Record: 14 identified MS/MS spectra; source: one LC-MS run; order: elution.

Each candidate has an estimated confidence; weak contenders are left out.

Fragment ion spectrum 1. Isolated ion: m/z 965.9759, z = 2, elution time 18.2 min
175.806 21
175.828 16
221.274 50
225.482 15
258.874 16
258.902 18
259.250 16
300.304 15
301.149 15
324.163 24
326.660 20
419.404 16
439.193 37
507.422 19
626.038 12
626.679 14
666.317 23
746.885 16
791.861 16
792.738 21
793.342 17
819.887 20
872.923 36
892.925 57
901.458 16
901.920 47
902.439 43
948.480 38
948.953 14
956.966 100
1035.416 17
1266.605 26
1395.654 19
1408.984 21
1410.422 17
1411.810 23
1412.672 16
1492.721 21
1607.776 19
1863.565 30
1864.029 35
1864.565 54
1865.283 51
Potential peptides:
* VSHDNLTVERDESSSKK (confidence 0.90)
What each peak is: 746.89: y13++, 1607.78: y14+, 872.92: y15++, 324.16: b3+, 439.19: b4+, 666.32: b6+, 1266.61: b11+, 1395.65: b12+, 892.93: b16++, 956.97: p-H2O++

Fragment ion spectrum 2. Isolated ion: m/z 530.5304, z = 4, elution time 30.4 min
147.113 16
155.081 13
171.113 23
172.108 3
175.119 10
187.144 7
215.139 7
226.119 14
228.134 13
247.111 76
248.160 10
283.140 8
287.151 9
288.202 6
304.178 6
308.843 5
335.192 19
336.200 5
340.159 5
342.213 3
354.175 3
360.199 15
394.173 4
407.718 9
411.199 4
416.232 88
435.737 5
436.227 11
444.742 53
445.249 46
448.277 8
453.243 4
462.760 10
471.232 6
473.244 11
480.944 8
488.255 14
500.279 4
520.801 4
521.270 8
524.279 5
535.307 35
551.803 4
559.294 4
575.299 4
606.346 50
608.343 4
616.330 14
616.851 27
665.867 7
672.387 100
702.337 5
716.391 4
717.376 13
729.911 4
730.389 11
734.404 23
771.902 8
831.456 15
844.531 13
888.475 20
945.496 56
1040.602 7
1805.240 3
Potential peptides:
* VLRTPGNNLHEVETAQGQR (confidence 0.90)
What each peak is: 175.12: y1+, 360.20: y3+, 488.26: y4+, 559.29: y5+, 551.80: b10++, 616.33: b11++, 665.87: b12++, 730.39: b13++, 471.23: y4-NH3+, 304.18: b6-NH3++, 771.90: b14-H2O++

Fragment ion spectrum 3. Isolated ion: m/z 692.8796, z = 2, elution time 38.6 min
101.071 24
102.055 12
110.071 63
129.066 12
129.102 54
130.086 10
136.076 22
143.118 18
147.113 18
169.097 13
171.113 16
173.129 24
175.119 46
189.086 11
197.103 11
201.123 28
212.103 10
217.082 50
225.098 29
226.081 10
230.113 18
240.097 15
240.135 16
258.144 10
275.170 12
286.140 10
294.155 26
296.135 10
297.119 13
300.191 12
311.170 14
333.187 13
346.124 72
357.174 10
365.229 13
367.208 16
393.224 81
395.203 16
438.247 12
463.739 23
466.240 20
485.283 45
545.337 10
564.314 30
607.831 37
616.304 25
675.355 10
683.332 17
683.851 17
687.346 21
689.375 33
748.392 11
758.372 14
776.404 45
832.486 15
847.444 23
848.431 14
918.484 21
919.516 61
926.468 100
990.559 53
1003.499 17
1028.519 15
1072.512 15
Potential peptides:
* GISHASSSIVSLAR (confidence 0.99)
What each peak is: 175.12: y1+, 545.34: y5+, 832.49: y8+, 919.52: y9+, 990.56: y10+, 564.31: y11++, 607.83: y12++, 171.11: b2+, 258.14: b3+, 395.20: b4+, 466.24: b5+, 240.14: b3-H2O+, 143.12: a2+, 367.21: a4+, 438.25: a5+, 296.14: SHA internal, 300.19: SIV internal, 110.07: imm(H)

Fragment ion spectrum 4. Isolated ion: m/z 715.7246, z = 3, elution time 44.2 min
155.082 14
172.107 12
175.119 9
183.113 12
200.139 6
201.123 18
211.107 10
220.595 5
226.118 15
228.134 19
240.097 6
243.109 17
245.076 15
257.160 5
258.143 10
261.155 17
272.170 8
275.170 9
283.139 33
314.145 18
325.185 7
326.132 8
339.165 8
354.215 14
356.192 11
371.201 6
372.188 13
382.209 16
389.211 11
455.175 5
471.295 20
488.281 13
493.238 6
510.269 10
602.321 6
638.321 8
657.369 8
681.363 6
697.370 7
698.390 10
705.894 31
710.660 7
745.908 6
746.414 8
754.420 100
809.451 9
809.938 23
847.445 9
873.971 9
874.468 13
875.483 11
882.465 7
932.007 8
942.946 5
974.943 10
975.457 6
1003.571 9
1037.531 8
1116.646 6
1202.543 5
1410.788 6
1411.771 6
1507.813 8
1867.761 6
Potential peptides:
* GPQVQQPPPSNRFLQPVQK (confidence 0.99)
What each peak is: 275.17: y2+, 471.30: y4+, 657.37: y11++, 1410.79: y12+, 705.89: y12++, 1507.81: y13+, 754.42: y13++, 882.47: y15++, 932.01: y16++, 155.08: b2+, 283.14: b3+, 382.21: b4+, 510.27: b5+, 638.32: b6+, 257.16: y2-H2O+, 258.14: y2-NH3+, 697.37: y12-NH3++, 745.91: y13-NH3++, 809.45: y14-H2O++, 809.94: y14-NH3++, 873.97: y15-NH3++, 493.24: b5-NH3+, 354.22: a4+, 200.14: QV-CO internal, 226.12: PQ internal, 228.13: QV internal, 325.19: PQV internal, 356.19: QVQ internal, 746.41: y13-NH3++ isotope, 874.47: y15-NH3++ isotope

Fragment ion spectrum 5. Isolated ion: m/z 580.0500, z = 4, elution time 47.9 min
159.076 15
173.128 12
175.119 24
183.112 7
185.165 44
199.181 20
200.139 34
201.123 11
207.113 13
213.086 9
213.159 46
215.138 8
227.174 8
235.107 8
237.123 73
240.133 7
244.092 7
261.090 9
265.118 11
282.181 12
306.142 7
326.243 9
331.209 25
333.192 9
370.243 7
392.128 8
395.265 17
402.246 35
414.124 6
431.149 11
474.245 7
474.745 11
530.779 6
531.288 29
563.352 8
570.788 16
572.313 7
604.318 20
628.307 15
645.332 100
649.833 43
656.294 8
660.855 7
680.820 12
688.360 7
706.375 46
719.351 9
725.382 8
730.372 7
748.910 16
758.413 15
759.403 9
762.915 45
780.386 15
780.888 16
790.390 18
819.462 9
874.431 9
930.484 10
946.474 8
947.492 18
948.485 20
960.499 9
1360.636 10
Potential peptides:
* AKPDFKELTVSNNDINEAGVR (confidence 0.90)
What each peak is: 175.12: y1+, 331.21: y3+, 402.25: y4+, 531.29: y5+, 645.33: y6+, 758.41: y7+, 200.14: b2+, 780.39: b14++, 628.31: y6-NH3+, 183.11: b2-NH3+, 431.15: SNND internal, 730.37: PDFKEL internal, 780.89: b14++ isotope

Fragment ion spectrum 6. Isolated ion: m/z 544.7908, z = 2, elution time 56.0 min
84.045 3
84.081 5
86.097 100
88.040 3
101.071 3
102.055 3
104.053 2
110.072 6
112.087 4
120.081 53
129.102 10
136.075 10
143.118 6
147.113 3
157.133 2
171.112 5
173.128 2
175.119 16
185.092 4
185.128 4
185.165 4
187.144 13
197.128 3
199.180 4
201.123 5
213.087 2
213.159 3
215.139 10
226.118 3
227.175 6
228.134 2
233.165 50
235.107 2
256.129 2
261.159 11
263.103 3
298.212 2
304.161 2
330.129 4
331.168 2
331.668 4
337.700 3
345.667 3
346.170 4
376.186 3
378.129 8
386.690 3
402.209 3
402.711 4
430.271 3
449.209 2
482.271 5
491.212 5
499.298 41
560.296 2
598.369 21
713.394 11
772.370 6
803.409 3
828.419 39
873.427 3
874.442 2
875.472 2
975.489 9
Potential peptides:
* LFDDVPQVR (confidence 0.99)
What each peak is: 175.12: y1+, 499.30: y4+, 598.37: y5+, 713.39: y6+, 828.42: y7+, 975.49: y8+, 261.16: b2+, 376.19: b3+, 491.21: b4+, 482.27: y4-NH3+, 233.17: a2+, 197.13: VP internal, 226.12: PQ internal, 228.13: QV internal, 235.11: FD-CO internal, 263.10: FD internal, 330.13: DDV internal, 378.13: FDD internal, 84.05: imm(Q-NH3), 86.10: imm(L/I), 88.04: imm(D), 101.07: imm(Q), 112.09: imm(R-NH3), 120.08: imm(F)

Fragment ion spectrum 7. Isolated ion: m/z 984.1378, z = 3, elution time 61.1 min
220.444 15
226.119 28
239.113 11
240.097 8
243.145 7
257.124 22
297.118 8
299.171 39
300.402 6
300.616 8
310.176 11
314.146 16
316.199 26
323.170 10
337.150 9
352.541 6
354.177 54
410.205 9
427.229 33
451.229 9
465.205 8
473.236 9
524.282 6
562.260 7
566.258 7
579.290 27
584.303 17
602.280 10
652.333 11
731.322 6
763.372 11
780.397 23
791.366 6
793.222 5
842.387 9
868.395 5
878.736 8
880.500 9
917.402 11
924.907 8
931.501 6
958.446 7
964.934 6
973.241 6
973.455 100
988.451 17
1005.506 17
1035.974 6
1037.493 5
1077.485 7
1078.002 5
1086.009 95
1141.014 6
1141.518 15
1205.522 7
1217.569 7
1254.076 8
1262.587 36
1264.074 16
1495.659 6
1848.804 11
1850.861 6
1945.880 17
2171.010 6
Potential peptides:
* IGQQPQQPGAPPQQDYTKAWEEYYK (confidence 0.99)
What each peak is: 310.18: y2+, 473.24: y3+, 602.28: y4+, 731.32: y5+, 917.40: y6+, 988.45: y7+, 1217.57: y9+, 1495.66: y11+, 924.91: y14++, 1945.88: y15+, 973.46: y15++, 1037.49: y17++, 2171.01: y18+, 1086.01: y18++, 1262.59: y21++, 299.17: b3+, 427.23: b4+, 524.28: b5+, 652.33: b6+, 780.40: b7+, 1005.51: b10+, 964.93: y15-NH3++, 1077.49: y18-NH3++, 1141.01: y19-H2O++, 1141.52: y19-NH3++, 1254.08: y21-NH3++, 410.21: b4-NH3+, 763.37: b7-NH3+, 226.12: QP internal, 257.12: QQ internal, 314.15: GQQ internal, 323.17: PPQ internal, 354.18: QQP internal, 451.23: PQQP internal, 566.26: PPQQD internal, 579.29: PQQPGA internal

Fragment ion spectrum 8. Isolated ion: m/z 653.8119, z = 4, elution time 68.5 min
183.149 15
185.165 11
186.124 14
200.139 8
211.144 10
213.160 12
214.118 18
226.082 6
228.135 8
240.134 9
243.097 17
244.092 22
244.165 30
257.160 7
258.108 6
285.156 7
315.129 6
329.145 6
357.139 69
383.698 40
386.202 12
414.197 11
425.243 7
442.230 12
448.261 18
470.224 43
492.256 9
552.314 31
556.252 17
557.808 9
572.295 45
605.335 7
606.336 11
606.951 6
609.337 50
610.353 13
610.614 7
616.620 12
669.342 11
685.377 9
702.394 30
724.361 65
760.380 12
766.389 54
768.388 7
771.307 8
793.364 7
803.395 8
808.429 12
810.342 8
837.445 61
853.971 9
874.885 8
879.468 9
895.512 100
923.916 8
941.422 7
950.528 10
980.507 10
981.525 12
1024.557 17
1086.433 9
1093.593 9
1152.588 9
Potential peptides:
* GGFHEDQWEKEFEKVPLFM(ox)SR (confidence 0.90)
What each peak is: 556.25: y4+, 669.34: y5+, 766.39: y6+, 383.70: y6++, 771.31: b7+, 1086.43: b9+, 810.34: b13++, 923.92: b15++, 492.26: y4-CH4SO+, 702.39: y6-CH4SO+

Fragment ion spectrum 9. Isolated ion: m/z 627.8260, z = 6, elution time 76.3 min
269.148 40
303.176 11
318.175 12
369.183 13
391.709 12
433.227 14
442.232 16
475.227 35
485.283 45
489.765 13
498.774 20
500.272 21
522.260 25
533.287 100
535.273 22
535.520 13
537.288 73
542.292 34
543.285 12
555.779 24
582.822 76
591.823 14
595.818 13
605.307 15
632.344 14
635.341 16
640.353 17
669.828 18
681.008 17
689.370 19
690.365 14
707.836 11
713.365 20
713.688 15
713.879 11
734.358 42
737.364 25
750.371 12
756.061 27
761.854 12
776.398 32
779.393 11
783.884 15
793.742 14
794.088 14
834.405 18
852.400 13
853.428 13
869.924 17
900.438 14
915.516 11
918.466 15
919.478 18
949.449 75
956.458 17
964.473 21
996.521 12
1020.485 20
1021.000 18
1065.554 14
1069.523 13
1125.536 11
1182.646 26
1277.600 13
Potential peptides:
* MRPHIFTLSVPFPTPLEAEIAHGSLAPDAEPHQR (confidence 0.99)
What each peak is: 303.18: y2+, 537.29: y4+, 269.15: y4++, 737.36: y6+, 369.18: y6++, 852.40: y7+, 949.45: y8+, 475.23: y8++, 1020.49: y9+, 1277.60: y12+, 707.84: y13++, 964.47: y18++, 1021.00: y19++, 681.01: y19+++, 1069.52: y20++, 713.37: y20+++, 779.39: y22+++, 522.26: b4+, 635.34: b5+, 318.18: b5++, 391.71: b6++, 442.23: b7++, 498.77: b8++, 542.29: b9++, 1182.65: b10+, 591.82: b10++, 640.35: b11++, 713.88: b12++, 734.36: y14-H2O++, 433.23: b7-H2O++, 489.77: b8-H2O++, 1065.55: b9-H2O+, 533.29: b9-H2O++, 582.82: b10-H2O++

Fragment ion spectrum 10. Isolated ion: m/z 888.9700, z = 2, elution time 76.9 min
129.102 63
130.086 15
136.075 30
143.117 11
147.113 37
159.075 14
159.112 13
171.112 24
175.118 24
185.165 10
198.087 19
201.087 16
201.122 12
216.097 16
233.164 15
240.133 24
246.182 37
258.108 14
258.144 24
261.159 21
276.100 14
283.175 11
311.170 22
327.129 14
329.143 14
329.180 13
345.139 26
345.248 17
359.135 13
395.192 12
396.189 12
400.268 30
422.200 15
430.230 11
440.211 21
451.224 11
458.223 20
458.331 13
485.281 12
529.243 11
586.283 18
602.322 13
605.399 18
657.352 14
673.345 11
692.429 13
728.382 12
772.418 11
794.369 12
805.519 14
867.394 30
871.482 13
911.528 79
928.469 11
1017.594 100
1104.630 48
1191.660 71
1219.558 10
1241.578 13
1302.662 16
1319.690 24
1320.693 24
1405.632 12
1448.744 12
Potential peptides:
* LGSAEQSSPDLSFLVVK (confidence 0.99)
What each peak is: 147.11: y1+, 246.18: y2+, 345.25: y3+, 458.33: y4+, 605.40: y5+, 692.43: y6+, 805.52: y7+, 1017.59: y9+, 1104.63: y10+, 1191.66: y11+, 1448.74: y13+, 171.11: b2+, 258.14: b3+, 329.18: b4+, 458.22: b5+, 586.28: b6+, 129.10: y1-H2O+, 130.09: y1-NH3+, 240.13: b3-H2O+, 311.17: b4-H2O+, 440.21: b5-H2O+, 143.12: a2+, 430.23: a5+, 159.08: SA internal, 198.09: QS-H2O internal, 201.09: AE internal, 201.12: LS internal, 216.10: QS internal, 233.16: FL-CO internal, 258.11: EQ internal, 261.16: FL internal, 327.13: EQS-H2O internal, 329.14: AEQ internal, 345.14: EQS internal

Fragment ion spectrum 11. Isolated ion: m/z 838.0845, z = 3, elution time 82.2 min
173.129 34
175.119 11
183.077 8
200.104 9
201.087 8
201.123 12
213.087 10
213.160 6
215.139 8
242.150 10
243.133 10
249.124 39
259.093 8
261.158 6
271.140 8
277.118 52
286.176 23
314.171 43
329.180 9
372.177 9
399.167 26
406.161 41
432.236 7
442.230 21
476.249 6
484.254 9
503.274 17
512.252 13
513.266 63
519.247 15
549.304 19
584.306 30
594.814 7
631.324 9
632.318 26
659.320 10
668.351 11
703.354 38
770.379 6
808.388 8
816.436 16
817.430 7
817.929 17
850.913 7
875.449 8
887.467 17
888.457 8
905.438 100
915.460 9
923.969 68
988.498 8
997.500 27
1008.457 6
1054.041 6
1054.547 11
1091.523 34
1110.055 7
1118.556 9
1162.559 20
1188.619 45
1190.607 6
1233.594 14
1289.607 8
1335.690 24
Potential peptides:
* FEELFPDWIFPSESERDKIK (confidence 0.90)
What each peak is: 1188.62: y10+, 594.81: y10++, 1335.69: y11+, 668.35: y11++, 817.93: y13++, 875.45: y14++, 923.97: y15++, 997.50: y16++, 1054.04: y17++, 1118.56: y18++, 277.12: b2+, 406.16: b3+, 519.25: b4+, 915.46: y15-NH3++, 988.50: y16-H2O++, 1110.06: y18-NH3++, 249.12: a2+, 372.18: EEL internal, 399.17: PDW internal, 512.25: PDWI internal, 659.32: PDWIF internal, 1054.55: y17++ isotope

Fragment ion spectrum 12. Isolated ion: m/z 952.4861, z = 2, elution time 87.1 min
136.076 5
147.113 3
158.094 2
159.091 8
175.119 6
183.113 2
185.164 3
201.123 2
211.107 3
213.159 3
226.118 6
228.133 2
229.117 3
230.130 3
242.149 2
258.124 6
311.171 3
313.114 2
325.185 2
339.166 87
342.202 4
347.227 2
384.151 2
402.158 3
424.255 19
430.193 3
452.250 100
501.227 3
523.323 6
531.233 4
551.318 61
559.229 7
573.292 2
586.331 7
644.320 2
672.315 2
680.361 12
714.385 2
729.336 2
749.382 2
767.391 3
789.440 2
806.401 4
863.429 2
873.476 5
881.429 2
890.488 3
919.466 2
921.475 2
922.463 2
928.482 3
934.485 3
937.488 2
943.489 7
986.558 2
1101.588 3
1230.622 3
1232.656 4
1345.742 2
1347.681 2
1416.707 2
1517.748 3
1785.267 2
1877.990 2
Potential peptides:
* (pyro)-QFYHLGWVTGTGGGISLK (confidence 0.90)
What each peak is: 147.11: y1+, 347.23: y3+, 789.44: y9+, 890.49: y10+, 1232.66: y13+, 1345.74: y14+, 559.23: b4+, 672.32: b5+, 729.34: b6+, 873.48: y10-NH3+, 531.23: a4+, 644.32: a5+, 943.49: p-H2O++, 136.08: imm(Y), 159.09: imm(W)

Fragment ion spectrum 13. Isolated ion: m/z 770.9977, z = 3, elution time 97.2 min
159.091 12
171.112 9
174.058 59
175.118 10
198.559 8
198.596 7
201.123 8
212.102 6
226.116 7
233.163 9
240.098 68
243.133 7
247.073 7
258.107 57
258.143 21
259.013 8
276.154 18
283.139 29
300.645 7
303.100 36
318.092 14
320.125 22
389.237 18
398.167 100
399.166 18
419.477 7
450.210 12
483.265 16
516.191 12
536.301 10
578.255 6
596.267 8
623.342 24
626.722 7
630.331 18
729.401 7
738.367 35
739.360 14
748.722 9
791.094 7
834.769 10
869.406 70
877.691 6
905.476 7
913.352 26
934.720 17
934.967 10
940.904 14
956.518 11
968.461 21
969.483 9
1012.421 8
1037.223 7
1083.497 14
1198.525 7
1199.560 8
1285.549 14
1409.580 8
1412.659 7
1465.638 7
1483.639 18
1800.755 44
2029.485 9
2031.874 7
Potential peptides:
* (ac)-MEQPGQDPTSDDVMDSFLEK (confidence 0.99)
What each peak is: 276.15: y2+, 389.24: y3+, 536.30: y4+, 623.34: y5+, 738.37: y6+, 869.41: y7+, 968.46: y8+, 1083.50: y9+, 1198.53: y10+, 1285.55: y11+, 1483.64: y13+, 940.90: y17++, 174.06: b1+, 303.10: b2+, 258.14: y2-H2O+, 1465.64: y13-H2O+, 283.14: QPG internal, 318.09: SDD internal, 398.17: PGQD internal, 516.19: PTSDD internal, 596.27: PGQDPT internal

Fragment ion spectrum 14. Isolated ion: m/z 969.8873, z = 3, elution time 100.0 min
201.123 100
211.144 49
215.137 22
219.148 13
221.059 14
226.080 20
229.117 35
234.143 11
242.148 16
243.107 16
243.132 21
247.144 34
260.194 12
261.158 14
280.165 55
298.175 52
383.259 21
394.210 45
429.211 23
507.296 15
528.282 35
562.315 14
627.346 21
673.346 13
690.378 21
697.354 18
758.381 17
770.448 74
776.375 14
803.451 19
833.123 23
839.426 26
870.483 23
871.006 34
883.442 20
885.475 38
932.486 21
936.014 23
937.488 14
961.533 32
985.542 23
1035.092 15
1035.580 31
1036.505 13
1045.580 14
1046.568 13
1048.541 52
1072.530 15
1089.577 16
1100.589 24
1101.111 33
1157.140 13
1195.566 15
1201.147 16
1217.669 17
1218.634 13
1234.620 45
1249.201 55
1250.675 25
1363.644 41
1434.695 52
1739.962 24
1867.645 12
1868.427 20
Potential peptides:
* LSPLPSLMVVMPLAQIKQPMTLGTITK (confidence 0.90)
What each peak is: 961.53: y9+, 1089.58: y10+, 1217.67: y11+, 936.01: y17++, 985.54: y18++, 1035.09: y19++, 1100.59: y20++, 1157.14: y21++, 1249.20: y23++, 201.12: b2+, 298.18: b3+, 280.17: b3-H2O+, 429.21: PSLM internal, 528.28: PSLMV internal, 627.35: PSLMVV internal

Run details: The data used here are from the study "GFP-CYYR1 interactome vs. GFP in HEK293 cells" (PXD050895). The sample under study is from Homo sapiens. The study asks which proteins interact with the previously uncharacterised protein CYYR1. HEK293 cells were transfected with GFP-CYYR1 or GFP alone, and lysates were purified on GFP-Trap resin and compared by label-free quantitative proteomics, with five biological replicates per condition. Recorded for this sample: strain: HEK293; material: cell lysate; extract: GFP-Trap affinity pull-down. Proteolysis: trypsin. Peptides were fragmented with HCD and the spectra were recorded on Q Exactive HF-X.